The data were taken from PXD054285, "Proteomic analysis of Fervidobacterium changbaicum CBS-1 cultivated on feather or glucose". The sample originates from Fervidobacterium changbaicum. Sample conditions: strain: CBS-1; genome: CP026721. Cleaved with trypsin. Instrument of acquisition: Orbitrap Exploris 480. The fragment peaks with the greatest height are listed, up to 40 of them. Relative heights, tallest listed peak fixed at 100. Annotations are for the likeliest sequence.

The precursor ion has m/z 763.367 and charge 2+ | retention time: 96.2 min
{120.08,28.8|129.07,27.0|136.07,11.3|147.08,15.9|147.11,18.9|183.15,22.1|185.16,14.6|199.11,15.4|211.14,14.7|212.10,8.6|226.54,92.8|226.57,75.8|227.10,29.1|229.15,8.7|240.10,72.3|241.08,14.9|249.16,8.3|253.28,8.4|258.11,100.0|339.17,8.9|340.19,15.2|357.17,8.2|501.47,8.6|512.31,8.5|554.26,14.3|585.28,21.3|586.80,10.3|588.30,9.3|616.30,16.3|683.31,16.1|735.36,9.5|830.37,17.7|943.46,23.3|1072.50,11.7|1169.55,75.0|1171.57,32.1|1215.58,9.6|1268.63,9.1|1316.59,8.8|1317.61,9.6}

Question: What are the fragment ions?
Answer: 120.08 = imm(F); 147.11 = y1; 199.11 = internal-PE-CO; 227.10 = internal-PE; 240.10 = b2-H2O; 241.08 = b2-NH3; 258.11 = b2; 339.17 = b3-H2O; 340.19 = internal-PEL; 357.17 = b3; 554.26 = y4; 585.28 = y9++; 616.30 = internal-PELFE; 683.31 = y5; 830.37 = y6; 943.46 = y7; 1072.50 = y8; 1169.55 = y9; 1268.63 = y10

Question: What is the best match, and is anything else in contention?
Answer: EQVPELFEFMEK (very strong, 99%)